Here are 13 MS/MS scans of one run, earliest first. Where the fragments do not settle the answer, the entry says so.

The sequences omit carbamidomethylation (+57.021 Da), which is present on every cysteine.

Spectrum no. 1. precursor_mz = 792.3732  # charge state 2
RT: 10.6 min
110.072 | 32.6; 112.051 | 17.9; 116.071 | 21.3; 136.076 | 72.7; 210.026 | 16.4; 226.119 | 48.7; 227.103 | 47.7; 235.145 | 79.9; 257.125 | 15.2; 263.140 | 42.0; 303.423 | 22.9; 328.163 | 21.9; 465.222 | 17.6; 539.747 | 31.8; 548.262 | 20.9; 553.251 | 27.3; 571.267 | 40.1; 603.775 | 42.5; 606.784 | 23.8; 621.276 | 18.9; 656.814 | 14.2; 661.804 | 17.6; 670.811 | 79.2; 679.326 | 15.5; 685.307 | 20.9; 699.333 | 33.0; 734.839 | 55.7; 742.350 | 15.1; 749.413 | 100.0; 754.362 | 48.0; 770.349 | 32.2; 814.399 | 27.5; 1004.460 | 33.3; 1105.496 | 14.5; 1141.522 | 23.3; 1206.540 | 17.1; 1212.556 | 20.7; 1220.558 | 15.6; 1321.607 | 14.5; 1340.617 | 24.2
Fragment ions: 116.071: y1+, 814.399: y7+, 1220.558: y11+, 1321.607: y12+, 263.140: b2+, 770.349: b7+, 1004.460: b9+, 1141.522: b10+, 571.267: b10++, 1212.556: b11+, 606.784: b11++, 1340.617: b12+, 670.811: b12++, 734.839: b13++, 226.119: y2-H2O+, 227.103: y2-NH3+, 661.804: b12-H2O++, 235.145: a2+, 742.350: a7+, 257.125: QQ internal, 328.163: AQQ internal, 465.222: HAQQ internal, 699.333: PHHAQQ internal, 110.072: immonium H, 136.076: immonium Y
Potential peptides:
1. VYTGPDHPHHAQQP (prob. 0.99)
Calculated monoisotopic mass: 1582.7277 Da
Precursor error: +2.6 ppm
Matched intensity: 67%
Cleavages seen: 8 of 13
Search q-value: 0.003

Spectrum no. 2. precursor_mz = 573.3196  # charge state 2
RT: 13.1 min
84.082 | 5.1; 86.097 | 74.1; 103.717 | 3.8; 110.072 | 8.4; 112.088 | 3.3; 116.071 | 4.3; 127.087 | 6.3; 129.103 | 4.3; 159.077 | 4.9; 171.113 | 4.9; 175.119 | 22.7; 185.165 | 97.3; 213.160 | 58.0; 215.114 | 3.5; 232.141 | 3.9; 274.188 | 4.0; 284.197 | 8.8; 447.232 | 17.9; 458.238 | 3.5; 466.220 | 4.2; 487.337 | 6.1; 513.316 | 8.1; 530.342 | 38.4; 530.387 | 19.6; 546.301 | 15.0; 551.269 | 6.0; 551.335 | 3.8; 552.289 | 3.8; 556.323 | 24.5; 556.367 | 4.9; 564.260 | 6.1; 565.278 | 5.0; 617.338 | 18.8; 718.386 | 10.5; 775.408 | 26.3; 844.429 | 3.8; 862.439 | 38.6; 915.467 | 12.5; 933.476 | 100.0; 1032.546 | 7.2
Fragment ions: 175.119: y1+, 232.141: y2+, 447.232: y4+, 546.301: y5+, 617.338: y6+, 718.386: y7+, 775.408: y8+, 862.439: y9+, 933.476: y10+, 1032.546: y11+, 213.160: b2+, 284.197: b3+, 215.114: y2-NH3+, 844.429: y9-H2O+, 915.467: y10-H2O+, 458.238: y10-H2O++, 185.165: a2+, 159.077: AS internal, 171.113: VA internal, 86.097: immonium L/I, 112.088: immonium R-NH3
Potential peptides:
1. IVASGTAVSQGR (prob. 0.99)
Calculated monoisotopic mass: 1144.6200 Da
Precursor error: +4.0 ppm
Matched intensity: 76%
Cleavages seen: 10 of 11
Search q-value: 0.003

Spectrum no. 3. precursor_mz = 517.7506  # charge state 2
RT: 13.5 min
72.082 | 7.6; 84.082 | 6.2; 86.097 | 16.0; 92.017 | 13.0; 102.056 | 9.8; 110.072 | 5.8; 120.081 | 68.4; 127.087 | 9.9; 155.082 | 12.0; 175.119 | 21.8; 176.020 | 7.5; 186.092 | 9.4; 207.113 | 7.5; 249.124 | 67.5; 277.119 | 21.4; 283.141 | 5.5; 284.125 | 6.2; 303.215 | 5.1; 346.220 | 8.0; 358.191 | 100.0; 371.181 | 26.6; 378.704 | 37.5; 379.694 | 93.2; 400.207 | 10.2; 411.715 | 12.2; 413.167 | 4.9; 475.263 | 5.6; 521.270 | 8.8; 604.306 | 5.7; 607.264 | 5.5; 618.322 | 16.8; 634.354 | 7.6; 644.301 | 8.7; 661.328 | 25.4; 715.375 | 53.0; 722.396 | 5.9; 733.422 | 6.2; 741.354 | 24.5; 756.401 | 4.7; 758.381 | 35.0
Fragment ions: 175.119: y1+, 346.220: y2+, 475.263: y3+, 604.306: y4+, 661.328: y5+, 758.381: y6+, 379.694: y6++, 277.119: b2+, 644.301: y5-NH3+, 741.354: y6-NH3+, 371.181: y6-NH3++, 249.124: a2+, 127.087: PG-CO internal, 155.082: PG internal, 284.125: EPG internal, 413.167: EPGE internal, 102.056: immonium E, 120.081: immonium F
Potential peptides:
1. FEPGEEK[Carbamyl]R (prob. 0.90)
Calculated monoisotopic mass: 1033.4829 Da
Precursor error: +3.6 ppm
Matched intensity: 56%
Cleavages seen: 6 of 7
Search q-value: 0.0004

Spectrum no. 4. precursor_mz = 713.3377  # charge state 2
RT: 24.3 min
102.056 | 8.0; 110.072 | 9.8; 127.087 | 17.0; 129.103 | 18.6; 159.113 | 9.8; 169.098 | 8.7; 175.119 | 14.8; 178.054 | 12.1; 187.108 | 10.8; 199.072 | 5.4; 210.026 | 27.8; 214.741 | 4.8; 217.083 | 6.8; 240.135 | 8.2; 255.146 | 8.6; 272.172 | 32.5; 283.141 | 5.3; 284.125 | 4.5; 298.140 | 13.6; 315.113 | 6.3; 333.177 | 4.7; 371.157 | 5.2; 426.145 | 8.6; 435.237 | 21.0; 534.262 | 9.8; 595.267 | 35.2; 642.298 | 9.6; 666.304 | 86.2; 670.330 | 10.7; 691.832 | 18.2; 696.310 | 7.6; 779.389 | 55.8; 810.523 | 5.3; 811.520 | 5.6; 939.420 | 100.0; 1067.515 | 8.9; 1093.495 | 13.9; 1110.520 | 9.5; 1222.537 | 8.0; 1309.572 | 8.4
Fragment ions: 175.119: y1+, 272.172: y2+, 435.237: y3+, 595.267: y4+, 666.304: y5+, 779.389: y6+, 939.420: y7+, 1110.520: y8+, 187.108: b2+, 255.146: y2-NH3+, 1093.495: y8-NH3+, 1222.537: y9-NH3+, 1309.572: y10-NH3+, 169.098: b2-H2O+, 298.140: b3-H2O+, 159.113: a2+, 199.072: SE-H2O internal, 217.083: SE internal, 102.056: immonium E
Potential peptides:
1. VSEK[Carbamyl]CIACYPR (prob. 0.75)
2. [Carbamyl]-VSEKCIACYPR (prob. 0.10)

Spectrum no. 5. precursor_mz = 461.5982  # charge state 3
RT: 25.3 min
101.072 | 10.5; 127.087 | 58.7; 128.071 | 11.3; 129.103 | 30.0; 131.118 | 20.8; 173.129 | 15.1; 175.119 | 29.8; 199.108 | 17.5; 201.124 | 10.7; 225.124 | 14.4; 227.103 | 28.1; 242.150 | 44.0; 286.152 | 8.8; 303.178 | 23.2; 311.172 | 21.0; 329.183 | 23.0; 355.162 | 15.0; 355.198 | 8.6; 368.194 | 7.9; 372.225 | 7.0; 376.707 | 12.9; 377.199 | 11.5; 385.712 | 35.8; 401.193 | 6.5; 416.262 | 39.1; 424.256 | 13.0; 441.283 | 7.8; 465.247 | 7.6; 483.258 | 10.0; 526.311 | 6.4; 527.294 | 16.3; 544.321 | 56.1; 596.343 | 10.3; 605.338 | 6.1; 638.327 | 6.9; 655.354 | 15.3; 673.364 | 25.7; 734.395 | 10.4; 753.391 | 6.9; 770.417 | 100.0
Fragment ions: 175.119: y1+, 303.178: y2+, 416.262: y3+, 544.321: y4+, 673.364: y5+, 770.417: y6+, 385.712: y6++, 242.150: b2+, 329.183: b3+, 286.152: y2-NH3+, 526.311: y4-H2O+, 527.294: y4-NH3+, 655.354: y5-H2O+, 753.391: y6-NH3+, 376.707: y6-H2O++, 377.199: y6-NH3++, 225.124: b2-NH3+, 311.172: b3-H2O+, 424.256: b4-H2O+, 596.343: b5-NH3+, 173.129: SL-CO internal, 199.108: PE-CO internal, 201.124: SL internal, 227.103: PE internal, 355.162: PEQ internal, 372.225: SLK[Carbamyl] internal, 101.072: immonium Q
Potential peptides:
1. IQSLK[Carbamyl]PEQIQR (prob. 0.90)
Calculated monoisotopic mass: 1381.7678 Da
Precursor error: +3.6 ppm
Matched intensity: 76%
Cleavages seen: 8 of 10
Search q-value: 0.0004

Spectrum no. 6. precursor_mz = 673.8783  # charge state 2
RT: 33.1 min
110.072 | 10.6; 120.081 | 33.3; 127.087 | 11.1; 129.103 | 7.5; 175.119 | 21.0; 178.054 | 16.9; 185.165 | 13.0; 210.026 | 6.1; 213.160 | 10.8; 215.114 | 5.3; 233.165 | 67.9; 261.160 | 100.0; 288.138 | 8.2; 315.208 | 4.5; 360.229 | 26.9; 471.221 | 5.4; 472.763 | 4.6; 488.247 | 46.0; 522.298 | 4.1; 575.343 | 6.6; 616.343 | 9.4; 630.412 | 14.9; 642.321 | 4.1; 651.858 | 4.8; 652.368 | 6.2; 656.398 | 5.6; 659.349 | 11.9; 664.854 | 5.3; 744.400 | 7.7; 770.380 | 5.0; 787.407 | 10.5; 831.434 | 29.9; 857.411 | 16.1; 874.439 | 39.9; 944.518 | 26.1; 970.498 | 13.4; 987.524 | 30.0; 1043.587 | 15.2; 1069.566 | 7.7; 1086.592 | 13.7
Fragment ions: 175.119: y1+, 488.247: y4+, 659.349: y5+, 787.407: y6+, 874.439: y7+, 987.524: y8+, 1086.592: y9+, 261.160: b2+, 360.229: b3+, 1043.587: b9+, 522.298: b9++, 471.221: y4-NH3+, 642.321: y5-NH3+, 770.380: y6-NH3+, 857.411: y7-NH3+, 970.498: y8-NH3+, 1069.566: y9-NH3+, 233.165: a2+, 185.165: LV-CO internal, 213.160: LV internal, 120.081: immonium F
Potential peptides:
1. FLVLSQK[Carbamyl]PSER (prob. 0.90)
Calculated monoisotopic mass: 1345.7354 Da
Precursor error: +4.9 ppm
Matched intensity: 72%
Cleavages seen: 8 of 10
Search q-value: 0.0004

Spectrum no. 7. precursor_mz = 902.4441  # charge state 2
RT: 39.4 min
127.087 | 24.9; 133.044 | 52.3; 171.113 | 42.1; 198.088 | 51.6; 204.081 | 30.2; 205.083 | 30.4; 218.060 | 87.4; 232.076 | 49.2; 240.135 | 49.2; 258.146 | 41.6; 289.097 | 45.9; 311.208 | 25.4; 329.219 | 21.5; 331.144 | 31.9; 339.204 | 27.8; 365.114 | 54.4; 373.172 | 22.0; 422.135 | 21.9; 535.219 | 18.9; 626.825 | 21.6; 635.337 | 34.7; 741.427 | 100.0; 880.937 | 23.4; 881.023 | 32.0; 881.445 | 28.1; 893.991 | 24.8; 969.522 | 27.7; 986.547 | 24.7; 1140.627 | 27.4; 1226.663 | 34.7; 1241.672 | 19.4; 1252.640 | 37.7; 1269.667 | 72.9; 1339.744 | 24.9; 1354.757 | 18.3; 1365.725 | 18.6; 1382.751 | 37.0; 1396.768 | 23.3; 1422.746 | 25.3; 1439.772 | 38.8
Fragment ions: 205.083: y2+, 365.114: y3+, 422.135: y4+, 535.219: y5+, 171.113: b2+, 258.146: b3+, 741.427: b7+, 969.522: b9+, 1140.627: b10+, 1269.667: b11+, 635.337: b11++, 1382.751: b12+, 1439.772: b13+, 240.135: b3-H2O+, 339.204: b4-H2O+, 1252.640: b11-NH3+, 626.825: b11-NH3++, 1365.725: b12-NH3+, 1422.746: b13-NH3+, 1241.672: a11+, 1354.757: a12+, 204.081: CA-CO internal, 218.060: GC internal, 232.076: CA internal, 289.097: GCA internal, 331.144: LGC internal, 373.172: GSVE internal, 133.044: immonium C(cam)
Potential peptides:
1. IGSVEVRPMK[Carbamyl]ELGCAD (prob. 0.90)
Calculated monoisotopic mass: 1802.8655 Da
Precursor error: +4.5 ppm
Matched intensity: 76%
Cleavages seen: 9 of 15
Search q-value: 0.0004

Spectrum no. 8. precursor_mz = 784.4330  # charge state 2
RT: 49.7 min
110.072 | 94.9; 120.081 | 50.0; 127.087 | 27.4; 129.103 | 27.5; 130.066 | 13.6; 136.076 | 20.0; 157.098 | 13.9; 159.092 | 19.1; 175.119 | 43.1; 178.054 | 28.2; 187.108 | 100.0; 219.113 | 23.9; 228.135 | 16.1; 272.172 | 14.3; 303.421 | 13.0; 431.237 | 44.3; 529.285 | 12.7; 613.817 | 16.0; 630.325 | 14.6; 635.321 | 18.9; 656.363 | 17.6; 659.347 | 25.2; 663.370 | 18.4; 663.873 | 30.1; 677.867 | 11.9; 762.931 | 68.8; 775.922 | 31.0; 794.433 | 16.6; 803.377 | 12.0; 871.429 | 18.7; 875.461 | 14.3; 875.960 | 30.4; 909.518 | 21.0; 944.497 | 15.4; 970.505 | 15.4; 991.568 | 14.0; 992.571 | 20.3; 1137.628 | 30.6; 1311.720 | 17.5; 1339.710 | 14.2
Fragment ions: 175.119: y1+, 431.237: y4+, 659.347: y6+, 871.429: y8+, 970.505: y9+, 228.135: b2+, 909.518: b8+, 1137.628: b10+, 775.922: p-NH3++
Potential peptides:
1. [Carbamyl]-AITLRVPDLDAQGR (prob. 0.35)

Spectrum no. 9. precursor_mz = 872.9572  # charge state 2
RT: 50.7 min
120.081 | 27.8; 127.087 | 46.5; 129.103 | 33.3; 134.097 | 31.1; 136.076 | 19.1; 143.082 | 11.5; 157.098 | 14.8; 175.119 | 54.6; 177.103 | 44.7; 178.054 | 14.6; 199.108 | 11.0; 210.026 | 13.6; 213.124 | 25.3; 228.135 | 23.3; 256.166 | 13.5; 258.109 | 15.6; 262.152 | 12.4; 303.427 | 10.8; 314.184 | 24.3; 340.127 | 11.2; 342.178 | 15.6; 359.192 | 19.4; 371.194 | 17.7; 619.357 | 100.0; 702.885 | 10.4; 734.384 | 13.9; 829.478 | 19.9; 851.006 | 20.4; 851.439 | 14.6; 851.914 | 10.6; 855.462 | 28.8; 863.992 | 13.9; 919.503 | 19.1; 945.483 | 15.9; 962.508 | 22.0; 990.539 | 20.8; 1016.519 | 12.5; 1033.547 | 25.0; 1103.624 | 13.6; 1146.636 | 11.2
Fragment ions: 175.119: y1+, 262.152: y2+, 619.357: y5+, 734.384: y6+, 962.508: y8+, 1033.547: y9+, 1146.636: y10+, 342.178: b5+, 945.483: y8-NH3+, 1016.519: y9-NH3+, 314.184: a5+, 228.135: GGL internal, 371.194: LQE internal, 120.081: immonium F
Potential peptides:
1. GGGGLQELAGK[Carbamyl]DPFISR (prob. 0.75)

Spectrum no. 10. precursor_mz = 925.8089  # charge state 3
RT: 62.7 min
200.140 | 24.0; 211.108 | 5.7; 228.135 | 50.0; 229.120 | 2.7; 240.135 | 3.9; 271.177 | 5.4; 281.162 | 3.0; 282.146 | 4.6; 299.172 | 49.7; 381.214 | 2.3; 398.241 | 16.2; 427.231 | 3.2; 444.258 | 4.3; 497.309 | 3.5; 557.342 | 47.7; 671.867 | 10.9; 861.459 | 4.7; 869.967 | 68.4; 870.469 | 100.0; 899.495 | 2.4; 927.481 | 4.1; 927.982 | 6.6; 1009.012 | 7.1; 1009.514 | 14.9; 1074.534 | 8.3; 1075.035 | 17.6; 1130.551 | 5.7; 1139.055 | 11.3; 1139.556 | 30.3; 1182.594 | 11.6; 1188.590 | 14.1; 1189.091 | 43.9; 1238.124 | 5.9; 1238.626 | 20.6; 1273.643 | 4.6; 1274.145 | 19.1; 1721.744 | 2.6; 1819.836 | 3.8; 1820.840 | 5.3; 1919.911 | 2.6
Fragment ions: 444.258: y4+, 557.342: y5+, 899.495: y9+, 671.867: y12++, 869.967: y16++, 927.481: y17++, 1009.012: y18++, 1074.534: y19++, 1139.055: y20++, 1188.590: y21++, 1238.124: y22++, 1273.643: y23++, 228.135: b2+, 299.172: b3+, 398.241: b4+, 497.309: b5+, 427.231: y4-NH3+, 861.459: y16-NH3++, 1130.551: y20-NH3++, 211.108: b2-NH3+, 281.162: b3-H2O+, 282.146: b3-NH3+, 381.214: b4-NH3+, 200.140: a2+, 271.177: a3+, 229.120: VE internal, 870.469: y16++ M+1, 927.982: y17++ M+1, 1009.514: y18++ M+1, 1075.035: y19++ M+1, 1139.556: y20++ M+1, 1189.091: y21++ M+1, 1238.626: y22++ M+1, 1274.145: y23++ M+1
Potential peptides:
1. NLAVVEMYDPLADRWTGVADLPTAR via the M+2 peak (prob. 0.99)
Calculated monoisotopic mass: 2772.3905 Da
Matched intensity: 95%
Cleavages seen: 12 of 24
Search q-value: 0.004

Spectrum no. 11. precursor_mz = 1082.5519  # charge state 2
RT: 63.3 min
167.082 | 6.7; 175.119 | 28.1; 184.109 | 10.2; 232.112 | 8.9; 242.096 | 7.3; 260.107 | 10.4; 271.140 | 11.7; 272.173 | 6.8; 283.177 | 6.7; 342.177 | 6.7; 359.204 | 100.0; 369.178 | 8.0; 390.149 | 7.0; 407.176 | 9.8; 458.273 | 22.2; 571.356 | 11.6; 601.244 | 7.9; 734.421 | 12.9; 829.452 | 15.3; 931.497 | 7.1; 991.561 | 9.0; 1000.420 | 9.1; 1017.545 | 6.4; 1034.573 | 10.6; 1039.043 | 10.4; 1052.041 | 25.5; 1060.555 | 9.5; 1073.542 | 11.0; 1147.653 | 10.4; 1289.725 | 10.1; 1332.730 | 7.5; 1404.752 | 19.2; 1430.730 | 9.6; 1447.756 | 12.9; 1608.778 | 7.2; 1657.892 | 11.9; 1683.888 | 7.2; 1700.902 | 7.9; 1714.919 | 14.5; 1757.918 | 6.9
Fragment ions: 175.119: y1+, 359.204: y3+, 458.273: y4+, 571.356: y5+, 734.421: y6+, 1034.573: y8+, 1147.653: y9+, 1332.730: y11+, 1447.756: y12+, 1700.902: y15+, 1757.918: y16+, 260.107: b2+, 407.176: b3+, 342.177: y3-NH3+, 1017.545: y8-NH3+, 1430.730: y12-NH3+, 1683.888: y15-NH3+, 242.096: b2-H2O+, 390.149: b3-NH3+, 601.244: b6-NH3+, 1000.420: b10-NH3+, 232.112: a2+, 1073.542: p-H2O++, 369.178: PGVD internal
Potential peptides:
1. QMFGPGVDNAIEK[Carbamyl]YLVPSR (prob. 0.90)
Calculated monoisotopic mass: 2163.0783 Da
Precursor error: +5.1 ppm
Matched intensity: 65%
Cleavages seen: 12 of 18
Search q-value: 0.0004

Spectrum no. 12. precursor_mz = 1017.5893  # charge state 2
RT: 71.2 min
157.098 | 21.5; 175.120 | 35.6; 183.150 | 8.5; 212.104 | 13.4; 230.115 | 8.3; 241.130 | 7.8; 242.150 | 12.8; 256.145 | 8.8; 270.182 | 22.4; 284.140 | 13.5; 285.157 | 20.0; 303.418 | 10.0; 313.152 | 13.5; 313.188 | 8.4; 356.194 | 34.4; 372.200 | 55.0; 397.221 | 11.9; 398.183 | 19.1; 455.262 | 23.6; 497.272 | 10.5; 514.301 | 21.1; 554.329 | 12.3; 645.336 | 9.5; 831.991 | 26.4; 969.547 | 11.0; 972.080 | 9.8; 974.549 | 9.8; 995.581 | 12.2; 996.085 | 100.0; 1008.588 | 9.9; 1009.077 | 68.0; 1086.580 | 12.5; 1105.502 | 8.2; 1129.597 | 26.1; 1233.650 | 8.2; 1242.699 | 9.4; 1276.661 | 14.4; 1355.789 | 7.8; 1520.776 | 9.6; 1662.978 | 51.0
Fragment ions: 175.120: y1+, 1242.699: y13+, 1355.789: y14+, 1662.978: y17+, 831.991: y17++, 372.200: b3+, 1008.588: p-H2O++, 1009.077: p-NH3++, 242.150: IGA internal, 313.188: AGLA internal
Potential peptides:
1. [Carbamyl]-TARPPLLIIGAGLAGLACAR (prob. 0.35)

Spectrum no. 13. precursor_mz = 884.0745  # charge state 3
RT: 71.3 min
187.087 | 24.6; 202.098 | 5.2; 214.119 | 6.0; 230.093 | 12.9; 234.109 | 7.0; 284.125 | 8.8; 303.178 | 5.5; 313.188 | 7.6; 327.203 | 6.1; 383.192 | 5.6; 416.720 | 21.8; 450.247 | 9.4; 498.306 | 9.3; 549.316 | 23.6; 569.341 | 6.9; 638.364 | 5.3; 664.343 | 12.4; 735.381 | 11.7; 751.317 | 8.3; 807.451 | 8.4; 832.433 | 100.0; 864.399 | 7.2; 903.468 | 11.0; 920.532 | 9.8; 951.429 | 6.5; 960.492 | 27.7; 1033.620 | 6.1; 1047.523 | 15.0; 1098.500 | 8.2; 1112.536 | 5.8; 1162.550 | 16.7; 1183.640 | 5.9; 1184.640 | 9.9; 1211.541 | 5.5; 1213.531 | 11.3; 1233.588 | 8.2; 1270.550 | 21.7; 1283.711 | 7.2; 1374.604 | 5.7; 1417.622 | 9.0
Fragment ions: 303.178: y3+, 450.247: y4+, 549.316: y5+, 664.343: y6+, 735.381: y7+, 832.433: y8+, 416.720: y8++, 903.468: y9+, 960.492: y10+, 1047.523: y11+, 1162.550: y12+, 1233.588: y13+, 230.093: b1+, 751.317: b5+, 864.399: b6+, 951.429: b7+, 1098.500: b8+, 1213.531: b9+, 1270.550: b10+, 1417.622: b11+, 202.098: a1+, 284.125: PAD internal, 383.192: PADV internal
Potential peptides:
1. [Carbamyl]-WYDSRLSFDGFADSGAPADVFGAR (prob. 0.85)
Calculated monoisotopic mass: 2649.1884 Da
Precursor error: +5.0 ppm
Matched intensity: 73%
Cleavages seen: 18 of 23
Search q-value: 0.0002

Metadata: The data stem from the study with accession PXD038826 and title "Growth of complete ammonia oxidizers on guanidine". The biological source of the sample is Candidatus Nitrospira inopinata. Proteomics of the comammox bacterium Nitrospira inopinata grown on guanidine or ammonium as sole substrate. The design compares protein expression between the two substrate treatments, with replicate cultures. Proteins were digested with trypsin. The measurements used Q Exactive HF as the mass spectrometer and HCD for fragmentation.